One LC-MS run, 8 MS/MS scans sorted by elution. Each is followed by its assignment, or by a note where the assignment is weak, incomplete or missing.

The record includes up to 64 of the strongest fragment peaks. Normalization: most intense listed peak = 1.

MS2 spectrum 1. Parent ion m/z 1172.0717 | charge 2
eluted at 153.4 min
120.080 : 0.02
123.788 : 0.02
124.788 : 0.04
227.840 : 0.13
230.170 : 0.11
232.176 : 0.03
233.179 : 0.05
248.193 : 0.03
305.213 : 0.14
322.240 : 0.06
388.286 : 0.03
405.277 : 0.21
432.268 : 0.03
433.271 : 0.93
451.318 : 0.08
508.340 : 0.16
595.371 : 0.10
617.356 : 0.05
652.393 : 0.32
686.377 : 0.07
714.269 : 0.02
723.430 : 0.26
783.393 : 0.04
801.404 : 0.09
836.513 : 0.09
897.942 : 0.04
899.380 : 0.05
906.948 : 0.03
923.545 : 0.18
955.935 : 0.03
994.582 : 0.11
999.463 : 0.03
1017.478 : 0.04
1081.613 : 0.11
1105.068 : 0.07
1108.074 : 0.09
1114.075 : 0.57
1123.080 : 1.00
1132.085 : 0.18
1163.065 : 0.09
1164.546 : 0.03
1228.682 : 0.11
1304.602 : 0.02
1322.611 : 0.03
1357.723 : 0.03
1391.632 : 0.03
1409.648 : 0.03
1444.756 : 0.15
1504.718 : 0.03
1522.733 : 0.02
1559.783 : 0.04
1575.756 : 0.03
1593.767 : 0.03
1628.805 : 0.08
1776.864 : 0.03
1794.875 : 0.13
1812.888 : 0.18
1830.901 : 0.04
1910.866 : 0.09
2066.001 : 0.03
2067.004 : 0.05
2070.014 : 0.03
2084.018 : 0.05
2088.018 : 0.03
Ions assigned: 120.08: imm. F; 305.21: intact tag; 405.28: a1; 433.27: b1; 451.32: y1; 508.34: y2; 595.37: y3; 617.36: b3; 652.39: y4; 686.38: b4-H3PO4; 723.43: y5; 801.40: b5-H3PO4; 836.51: y6; 899.38: b5; 906.95: y16-H3PO4^2; 923.55: y7; 955.94: y16^2; 994.58: y8; 1017.48: b7-H3PO4; 1081.61: y9; 1123.08: parent-H3PO4^2; 1163.07: parent-H2O^2; 1164.55: b8-H3PO4; 1228.68: y10; 1322.61: b10-H3PO4; 1357.72: y11; 1409.65: b11-H3PO4; 1444.76: y12; 1522.73: b12-H3PO4; 1559.78: y13; 1593.77: b13-H3PO4; 1628.81: y14-H3PO4; 1812.89: y16-H3PO4; 1910.87: y16
First choice: (tmtpro)-QPSS(ph)DSEFSASLAGSGK(tmtpro)
Confidence in the match: confident
Protein: Serine/threonine-protein kinase WNK3 (WNK3, Q9BYP7); Position in protein: 1468-1484; Precursor neutral mass: 2342.129 Da

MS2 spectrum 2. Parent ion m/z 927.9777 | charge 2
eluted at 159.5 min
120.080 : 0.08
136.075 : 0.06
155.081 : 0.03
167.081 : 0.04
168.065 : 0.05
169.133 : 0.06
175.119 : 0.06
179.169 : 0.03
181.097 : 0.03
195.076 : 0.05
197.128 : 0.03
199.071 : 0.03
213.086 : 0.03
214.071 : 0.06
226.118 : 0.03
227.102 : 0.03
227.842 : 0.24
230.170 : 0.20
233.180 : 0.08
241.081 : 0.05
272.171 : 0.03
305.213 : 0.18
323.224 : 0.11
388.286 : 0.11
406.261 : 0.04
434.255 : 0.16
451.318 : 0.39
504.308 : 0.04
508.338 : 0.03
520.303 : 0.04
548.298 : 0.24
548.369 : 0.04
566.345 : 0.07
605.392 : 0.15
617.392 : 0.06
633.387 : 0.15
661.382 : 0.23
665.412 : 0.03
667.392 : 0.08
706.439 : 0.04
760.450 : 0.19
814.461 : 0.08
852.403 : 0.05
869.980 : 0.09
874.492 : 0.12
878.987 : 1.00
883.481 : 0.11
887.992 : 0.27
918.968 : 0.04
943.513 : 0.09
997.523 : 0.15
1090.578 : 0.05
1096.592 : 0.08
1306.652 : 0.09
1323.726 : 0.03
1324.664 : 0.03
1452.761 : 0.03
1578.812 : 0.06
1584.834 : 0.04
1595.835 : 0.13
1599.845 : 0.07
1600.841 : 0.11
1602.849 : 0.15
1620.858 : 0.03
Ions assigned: 120.08: imm. F; 305.21: intact tag; 406.26: a1; 434.26: b1; 451.32: y1; 520.30: a2; 548.30: b2; 566.35: y2; 633.39: a3; 661.38: b3; 667.39: y3; 760.45: b4; 814.46: y4; 874.49: b5; 878.99: parent-H3PO4^2; 883.48: y5-H3PO4; 918.97: parent-H2O^2; 943.51: b6-H3PO4; 997.52: y6-H3PO4; 1090.58: b7-H3PO4; 1096.59: y7-H3PO4; 1306.65: b9-H3PO4; 1323.73: y9-H3PO4
First choice: (tmtpro)-ENIVNS(ph)FTDK(tmtpro)
Confidence in the match: confident
Protein: Serine/threonine-protein kinase greatwall (MASTL, Q96GX5); Position in protein: 507-516; Precursor neutral mass: 1853.941 Da

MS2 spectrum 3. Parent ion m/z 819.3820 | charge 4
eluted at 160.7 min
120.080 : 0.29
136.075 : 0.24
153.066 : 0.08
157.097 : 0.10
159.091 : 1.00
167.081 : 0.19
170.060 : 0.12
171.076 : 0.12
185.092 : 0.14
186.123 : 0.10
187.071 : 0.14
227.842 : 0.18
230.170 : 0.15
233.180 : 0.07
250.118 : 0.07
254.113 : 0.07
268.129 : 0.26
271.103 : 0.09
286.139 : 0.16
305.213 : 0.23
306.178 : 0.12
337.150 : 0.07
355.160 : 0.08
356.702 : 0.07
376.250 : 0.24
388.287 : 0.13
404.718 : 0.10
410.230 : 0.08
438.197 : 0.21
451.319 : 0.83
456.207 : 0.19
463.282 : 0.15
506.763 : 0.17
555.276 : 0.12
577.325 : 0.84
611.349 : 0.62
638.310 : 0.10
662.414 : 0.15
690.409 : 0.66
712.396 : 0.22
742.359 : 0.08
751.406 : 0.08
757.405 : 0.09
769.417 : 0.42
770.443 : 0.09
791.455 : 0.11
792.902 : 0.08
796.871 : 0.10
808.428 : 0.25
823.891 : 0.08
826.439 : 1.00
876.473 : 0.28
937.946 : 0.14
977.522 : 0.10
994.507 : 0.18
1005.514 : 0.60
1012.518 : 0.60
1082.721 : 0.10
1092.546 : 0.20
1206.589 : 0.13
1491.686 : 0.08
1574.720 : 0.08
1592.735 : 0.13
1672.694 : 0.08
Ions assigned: 157.10: PS-CO internal; 159.09: imm. W; 167.08: PS-H2O internal; 185.09: PS internal; 187.07: EG internal; 268.13: TPS-H2O internal; 286.14: TPS internal; 305.21: intact tag; 306.18: y2^2; 356.70: y3^2; 376.25: b1; 404.72: y5-H2O^2; 451.32: y1; 463.28: b2; 506.76: y6^2; 577.33: b3; 611.35: y2; 662.41: a4; 690.41: b4; 712.40: y3; 751.41: y4-H2O; 769.42: y4; 792.90: y12^2; 808.43: y5-H2O; 826.44: y5; 876.47: b6; 977.52: a7; 994.51: y6-H2O; 1005.51: b7; 1012.52: y6; 1092.55: b8; 1206.59: b9; 1491.69: b12-H3PO4; 1592.74: b13-H3PO4; 1672.69: b13-H2O
First choice: (tmtpro)-ASNLEGESNS(ph)SETPSTSTVWGGTC(cam)K(tmtpro)
Confidence in the match: likely
Could also be: (tmtpro)-ASNLEGESNSS(ph)ETPSTSTVWGGTC(cam)K(tmtpro) - unlikely; (tmtpro)-ASNLEGESNSSET(ph)PSTSTVWGGTC(cam)K(tmtpro) - unlikely
These differ only in where the modification sits.
Protein: S1 RNA-binding domain-containing protein 1 (SRBD1, Q8N5C6); Position in protein: 142-166; Precursor neutral mass: 3273.499 Da

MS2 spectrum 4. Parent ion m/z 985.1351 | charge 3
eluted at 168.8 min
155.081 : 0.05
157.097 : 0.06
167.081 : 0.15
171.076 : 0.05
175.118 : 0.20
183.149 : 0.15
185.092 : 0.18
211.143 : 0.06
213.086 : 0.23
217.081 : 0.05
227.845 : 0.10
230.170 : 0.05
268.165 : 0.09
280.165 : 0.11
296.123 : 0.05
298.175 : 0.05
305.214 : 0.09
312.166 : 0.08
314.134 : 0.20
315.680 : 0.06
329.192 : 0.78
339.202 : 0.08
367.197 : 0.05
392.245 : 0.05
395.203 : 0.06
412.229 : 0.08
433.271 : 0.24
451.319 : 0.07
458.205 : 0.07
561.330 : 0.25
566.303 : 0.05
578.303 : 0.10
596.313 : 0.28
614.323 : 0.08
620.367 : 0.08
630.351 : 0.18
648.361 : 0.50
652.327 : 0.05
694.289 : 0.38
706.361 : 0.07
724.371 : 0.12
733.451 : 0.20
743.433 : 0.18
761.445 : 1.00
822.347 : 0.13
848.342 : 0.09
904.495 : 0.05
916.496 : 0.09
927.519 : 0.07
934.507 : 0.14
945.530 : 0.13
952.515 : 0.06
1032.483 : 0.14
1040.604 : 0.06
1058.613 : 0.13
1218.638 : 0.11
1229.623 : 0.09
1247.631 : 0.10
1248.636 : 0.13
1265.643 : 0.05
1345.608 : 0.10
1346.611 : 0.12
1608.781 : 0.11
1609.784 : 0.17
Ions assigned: 155.08: PG internal; 157.10: PS-CO internal; 167.08: PS-H2O internal; 175.12: y1; 183.15: LP-CO internal; 185.09: PS internal; 211.14: LP internal; 213.09: DP internal; 217.08: DT internal; 268.17: PLG internal; 280.17: SLP-H2O internal; 296.12: PDT-H2O internal; 298.18: SLP internal; 305.21: intact tag; 312.17: y3-NH3; 314.13: PDT internal; 329.19: y3; 339.20: PLGA internal; 412.23: y4-H3PO4; 433.27: b1; 458.21: PSLC(cam) internal; 561.33: b2; 596.31: y6-H3PO4; 620.37: a3; 630.35: b3-H2O; 648.36: b3; 694.29: y6; 724.37: y8-H3PO4; 733.45: a4; 743.43: b4-H2O; 761.45: b4; 822.35: y8; 927.52: b6-H2O; 934.51: y10-H3PO4; 945.53: b6; 1032.48: y10; 1040.60: b7-H2O; 1058.61: b7; 1218.64: b8; 1247.63: y13-H3PO4; 1248.64: y13-H3PO4 M+1; 1345.61: y13; 1346.61: y13 M+1; 1608.78: b12; 1609.78: b12 M+1
First choice: (tmtpro)-QQSLPSLC(cam)STSDPDTPLGAPST(ph)PGR
Confidence in the match: confident
Protein: Protein Shroom3 (SHROOM3, Q8TF72); Position in protein: 1460-1484; Precursor neutral mass: 2952.383 Da

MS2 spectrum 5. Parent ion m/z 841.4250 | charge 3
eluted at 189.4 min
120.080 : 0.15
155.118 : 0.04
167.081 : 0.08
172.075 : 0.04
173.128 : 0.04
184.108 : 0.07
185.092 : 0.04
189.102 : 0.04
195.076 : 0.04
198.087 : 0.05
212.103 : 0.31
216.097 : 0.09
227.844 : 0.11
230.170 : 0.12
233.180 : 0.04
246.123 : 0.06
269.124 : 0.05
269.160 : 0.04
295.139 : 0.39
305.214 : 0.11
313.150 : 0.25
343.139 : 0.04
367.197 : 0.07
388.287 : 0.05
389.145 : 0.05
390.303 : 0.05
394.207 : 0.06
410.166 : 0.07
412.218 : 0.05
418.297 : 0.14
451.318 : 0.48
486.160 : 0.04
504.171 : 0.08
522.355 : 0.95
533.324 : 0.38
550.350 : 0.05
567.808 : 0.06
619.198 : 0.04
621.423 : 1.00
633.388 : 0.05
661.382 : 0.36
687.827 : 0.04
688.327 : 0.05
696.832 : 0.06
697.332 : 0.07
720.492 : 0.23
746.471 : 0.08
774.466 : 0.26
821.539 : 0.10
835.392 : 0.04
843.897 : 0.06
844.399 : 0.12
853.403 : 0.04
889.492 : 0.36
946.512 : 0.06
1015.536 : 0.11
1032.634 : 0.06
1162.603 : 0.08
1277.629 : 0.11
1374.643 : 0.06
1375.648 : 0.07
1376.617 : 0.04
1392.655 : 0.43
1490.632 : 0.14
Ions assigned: 120.08: imm. F; 184.11: PN-CO internal; 198.09: NT-H2O internal; 212.10: PN internal; 216.10: NT internal; 295.14: PNT-H2O internal; 305.21: intact tag; 313.15: PNT internal; 390.30: a1; 412.22: PNTV internal; 418.30: b1; 451.32: y1; 522.36: y2; 533.32: b2; 621.42: y3; 633.39: a3; 661.38: b3; 720.49: y4; 746.47: a4; 774.47: b4; 821.54: y5; 889.49: b5; 946.51: b6; 1015.54: b7-H3PO4; 1032.63: y7; 1162.60: b8-H3PO4; 1277.63: b9-H3PO4; 1392.66: b10-H3PO4; 1490.63: b10
First choice: (tmtpro)-LDQLDGS(ph)FDDPNTVVAK(tmtpro)
Confidence in the match: confident
Protein: Protein Hook homolog 1 (HOOK1, Q9UJC3); Position in protein: 229-245; Precursor neutral mass: 2521.253 Da

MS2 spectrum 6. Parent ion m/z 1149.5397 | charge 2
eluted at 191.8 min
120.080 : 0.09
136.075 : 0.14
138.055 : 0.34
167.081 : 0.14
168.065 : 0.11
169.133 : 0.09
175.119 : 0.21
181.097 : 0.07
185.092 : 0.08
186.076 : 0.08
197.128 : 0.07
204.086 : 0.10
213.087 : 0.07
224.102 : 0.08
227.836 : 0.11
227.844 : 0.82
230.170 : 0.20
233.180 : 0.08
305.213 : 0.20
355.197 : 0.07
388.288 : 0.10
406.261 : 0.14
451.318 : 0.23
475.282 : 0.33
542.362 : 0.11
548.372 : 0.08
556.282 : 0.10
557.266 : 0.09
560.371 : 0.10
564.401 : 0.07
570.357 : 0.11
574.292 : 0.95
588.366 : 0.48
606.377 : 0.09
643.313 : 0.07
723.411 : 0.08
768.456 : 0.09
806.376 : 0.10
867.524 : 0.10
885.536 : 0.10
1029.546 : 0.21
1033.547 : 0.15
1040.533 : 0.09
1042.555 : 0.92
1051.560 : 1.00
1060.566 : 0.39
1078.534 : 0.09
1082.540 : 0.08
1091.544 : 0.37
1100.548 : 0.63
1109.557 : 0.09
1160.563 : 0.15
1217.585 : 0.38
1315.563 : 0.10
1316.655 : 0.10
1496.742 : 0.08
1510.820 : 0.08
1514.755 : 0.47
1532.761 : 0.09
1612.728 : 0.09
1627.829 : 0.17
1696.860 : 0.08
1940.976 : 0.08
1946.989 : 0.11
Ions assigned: 136.08: imm. Y; 175.12: y1; 305.21: intact tag; 355.20: PTVG internal; 406.26: b1; 475.28: b2-H3PO4; 556.28: y5-H2O; 557.27: y5-NH3; 574.29: y5; 588.37: b3-H3PO4; 643.31: y6-H3PO4; 806.38: y7-H3PO4; 885.54: b6-H3PO4; 1040.53: b7; 1100.55: parent-H3PO4^2; 1160.56: y11-H3PO4; 1217.59: y12-H3PO4; 1315.56: y12; 1316.66: y13-H3PO4; 1514.76: y15-H3PO4; 1612.73: y15; 1627.83: y16-H3PO4
First choice: (tmtpro)-TS(ph)LPTVGPSGLYS(ph)PSTNR
Confidence in the match: confident
Protein: Activating transcription factor 7-interacting protein 1 (ATF7IP, Q6VMQ6); Position in protein: 887-904; Precursor neutral mass: 2297.065 Da

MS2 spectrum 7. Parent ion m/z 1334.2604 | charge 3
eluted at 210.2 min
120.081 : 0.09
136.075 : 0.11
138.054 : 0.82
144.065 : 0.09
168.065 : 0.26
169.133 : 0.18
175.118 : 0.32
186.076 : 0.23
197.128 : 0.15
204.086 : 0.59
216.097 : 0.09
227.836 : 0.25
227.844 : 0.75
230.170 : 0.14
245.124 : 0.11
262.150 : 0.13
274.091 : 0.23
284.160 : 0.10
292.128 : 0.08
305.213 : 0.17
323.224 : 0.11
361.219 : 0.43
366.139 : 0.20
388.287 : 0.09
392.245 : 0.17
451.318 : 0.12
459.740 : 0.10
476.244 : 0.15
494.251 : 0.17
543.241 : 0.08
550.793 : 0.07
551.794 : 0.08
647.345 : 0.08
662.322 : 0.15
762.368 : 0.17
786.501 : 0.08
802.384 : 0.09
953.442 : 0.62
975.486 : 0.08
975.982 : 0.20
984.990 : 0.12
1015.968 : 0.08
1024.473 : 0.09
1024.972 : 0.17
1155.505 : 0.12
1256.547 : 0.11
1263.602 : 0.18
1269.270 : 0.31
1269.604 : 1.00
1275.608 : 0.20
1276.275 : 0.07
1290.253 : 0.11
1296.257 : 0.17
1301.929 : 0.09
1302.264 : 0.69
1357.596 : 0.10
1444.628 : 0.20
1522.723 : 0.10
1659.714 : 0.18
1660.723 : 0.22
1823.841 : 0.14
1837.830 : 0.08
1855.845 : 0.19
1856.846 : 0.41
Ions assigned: 120.08: imm. F; 136.08: imm. Y; 175.12: y1; 245.12: y2-NH3; 262.15: y2; 284.16: PVS internal; 292.13: FSG internal; 305.21: intact tag; 361.22: y3; 392.25: b1; 459.74: b5-H3PO4^2; 476.24: y4; 543.24: b6-H3PO4^2; 647.35: b3-H3PO4; 662.32: y5; 762.37: b4-H3PO4; 953.44: y7; 1024.47: b16-H3PO4^2; 1024.97: b16-H3PO4^2 M+1; 1155.51: y9; 1256.55: y10; 1357.60: y11; 1444.63: y12; 1659.71: y14; 1660.72: y14 M+1; 1837.83: y16-H2O; 1855.85: y16; 1856.85: y16 M+1
First choice: (tmtpro)-SWS(ph)DRS(ph)IFSGIGSTAEPVSQSTTSDYQWDVSR
Confidence in the match: possible
Could also be: (tmtpro)-SWS(ph)DRSIFSGIGS(ph)TAEPVSQSTTSDYQWDVSR - unlikely; (tmtpro)-SWS(ph)DRSIFS(ph)GIGSTAEPVSQSTTSDYQWDVSR - unlikely; (tmtpro)-SWS(ph)DRSIFSGIGST(ph)AEPVSQSTTSDYQWDVSR - unlikely
These differ only in where the modification sits.
Protein: Protein LYRIC (MTDH, Q86UE4); Position in protein: 339-370; Precursor neutral mass: 3999.759 Da

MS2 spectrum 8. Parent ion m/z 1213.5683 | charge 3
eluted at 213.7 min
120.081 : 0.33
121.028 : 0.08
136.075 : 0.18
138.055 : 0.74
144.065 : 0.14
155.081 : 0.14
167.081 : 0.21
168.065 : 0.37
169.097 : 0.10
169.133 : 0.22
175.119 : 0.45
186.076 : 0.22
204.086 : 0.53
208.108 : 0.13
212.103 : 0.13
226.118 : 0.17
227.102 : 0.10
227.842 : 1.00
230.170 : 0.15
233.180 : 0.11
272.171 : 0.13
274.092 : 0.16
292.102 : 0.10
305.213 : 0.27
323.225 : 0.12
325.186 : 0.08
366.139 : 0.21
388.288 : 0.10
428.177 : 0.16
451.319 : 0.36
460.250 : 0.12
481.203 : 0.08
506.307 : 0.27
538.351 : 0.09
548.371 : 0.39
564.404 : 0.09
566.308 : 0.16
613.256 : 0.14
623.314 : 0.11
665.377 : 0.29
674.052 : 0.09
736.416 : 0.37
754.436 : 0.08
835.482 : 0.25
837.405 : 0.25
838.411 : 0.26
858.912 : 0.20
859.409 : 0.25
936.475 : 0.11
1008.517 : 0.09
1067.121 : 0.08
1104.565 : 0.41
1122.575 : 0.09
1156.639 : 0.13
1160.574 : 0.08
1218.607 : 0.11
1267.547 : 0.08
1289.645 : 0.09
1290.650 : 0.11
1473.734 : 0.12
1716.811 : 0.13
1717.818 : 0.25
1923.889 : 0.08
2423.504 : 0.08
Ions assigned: 120.08: imm. F; 175.12: y1; 305.21: intact tag; 428.18: PGTGD internal; 506.31: y4; 566.31: b3; 665.38: b4; 736.42: b5; 835.48: b6; 837.41: y7; 838.41: y7 M+1; 858.91: y17^2; 859.41: y17^2 M+1; 936.48: y8; 1104.57: y10; 1218.61: y11; 1289.65: y12; 1290.65: y12 M+1; 1716.81: y17; 1717.82: y17 M+1
First choice: (tmtpro)-SSSVAVGNDFGFSS(ph)PVPGTGDANPAVSEDALFR
Confidence in the match: likely
Could also be: (tmtpro)-SSSVAVGNDFGFS(ph)SPVPGTGDANPAVSEDALFR - unlikely
These differ only in where the modification sits.
Protein: CUE domain-containing protein 1 (CUEDC1, Q9NWM3); Position in protein: 273-305; Precursor neutral mass: 3637.683 Da

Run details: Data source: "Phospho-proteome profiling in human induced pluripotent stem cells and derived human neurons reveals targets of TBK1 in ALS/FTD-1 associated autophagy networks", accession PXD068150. Material from Homo sapiens was analysed. The protease here was trypsin. MS/MS fragmentation: HCD.